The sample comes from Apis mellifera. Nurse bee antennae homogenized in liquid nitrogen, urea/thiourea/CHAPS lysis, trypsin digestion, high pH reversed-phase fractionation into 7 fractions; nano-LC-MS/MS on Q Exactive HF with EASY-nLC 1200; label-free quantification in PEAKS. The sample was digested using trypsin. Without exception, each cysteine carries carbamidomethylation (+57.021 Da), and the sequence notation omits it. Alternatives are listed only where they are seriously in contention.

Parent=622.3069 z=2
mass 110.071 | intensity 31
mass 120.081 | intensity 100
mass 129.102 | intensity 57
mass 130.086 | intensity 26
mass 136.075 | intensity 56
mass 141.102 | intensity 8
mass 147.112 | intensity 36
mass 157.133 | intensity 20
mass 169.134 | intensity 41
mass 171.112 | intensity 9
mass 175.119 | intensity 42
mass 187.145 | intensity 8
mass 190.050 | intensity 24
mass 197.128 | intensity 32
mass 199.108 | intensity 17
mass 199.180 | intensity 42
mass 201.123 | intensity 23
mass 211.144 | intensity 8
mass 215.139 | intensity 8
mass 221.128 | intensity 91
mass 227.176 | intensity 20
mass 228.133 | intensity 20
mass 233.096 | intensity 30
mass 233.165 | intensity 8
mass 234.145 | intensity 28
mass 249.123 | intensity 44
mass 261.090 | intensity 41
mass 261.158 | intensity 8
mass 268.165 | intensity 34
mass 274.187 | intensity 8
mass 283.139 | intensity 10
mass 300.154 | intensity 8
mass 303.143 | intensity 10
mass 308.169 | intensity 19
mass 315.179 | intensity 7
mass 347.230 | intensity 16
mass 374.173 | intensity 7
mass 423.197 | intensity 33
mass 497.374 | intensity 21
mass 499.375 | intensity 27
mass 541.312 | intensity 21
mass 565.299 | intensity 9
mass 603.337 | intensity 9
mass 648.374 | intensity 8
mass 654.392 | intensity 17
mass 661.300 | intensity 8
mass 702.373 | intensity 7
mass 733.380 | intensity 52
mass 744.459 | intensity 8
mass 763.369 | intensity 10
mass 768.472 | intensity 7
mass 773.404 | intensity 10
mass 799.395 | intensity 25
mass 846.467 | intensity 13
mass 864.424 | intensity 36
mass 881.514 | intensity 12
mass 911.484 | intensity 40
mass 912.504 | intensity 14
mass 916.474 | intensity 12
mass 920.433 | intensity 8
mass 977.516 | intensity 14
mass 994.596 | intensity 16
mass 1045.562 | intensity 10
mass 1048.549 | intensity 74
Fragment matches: imm F at 120.081 | y1-H2O at 129.102 | b2 at 261.090 | y1 at 147.112 | a2 at 233.096 | y2 at 234.145 | y1-NH3 at 130.086 | y7 at 799.395 | y3 at 347.230 | y5 at 565.299 | b6-H2O at 661.300 | b3 at 374.173
Likeliest peptide: MELASFMSISK (prob. 99%)
Mods: none; Molecular formula: C54H90N12O17S2; Calculated monoisotopic mass: 1242.5988 Da; Explained intensity: 25%; Bonds covered: 7 of 10; Organism: Apis mellifera; Neutral mass: 1242.599 Da
Probable co-eluting peptide: TFLNLLGHISK [z=2] - b2 at 249.123 | y5 at 541.312 | y6 at 654.392 | y8 at 881.514 | y9 at 994.596